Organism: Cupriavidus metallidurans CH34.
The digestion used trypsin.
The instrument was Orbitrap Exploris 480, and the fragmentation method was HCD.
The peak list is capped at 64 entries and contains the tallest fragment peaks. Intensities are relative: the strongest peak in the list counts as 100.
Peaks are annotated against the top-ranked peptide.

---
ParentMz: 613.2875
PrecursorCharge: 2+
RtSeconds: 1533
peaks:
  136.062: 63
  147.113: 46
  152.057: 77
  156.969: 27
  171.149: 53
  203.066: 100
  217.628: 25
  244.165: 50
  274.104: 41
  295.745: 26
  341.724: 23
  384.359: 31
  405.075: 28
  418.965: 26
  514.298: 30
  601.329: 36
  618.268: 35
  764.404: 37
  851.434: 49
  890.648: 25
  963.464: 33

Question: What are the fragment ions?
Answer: 147.113 -> y1; 244.165 -> y2; 514.298 -> y5; 601.329 -> y6; 851.434 -> y8; 203.066 -> b2; 274.104 -> b3

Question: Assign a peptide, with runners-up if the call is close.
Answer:
1. SDATSYSGVNPK: firm, 99%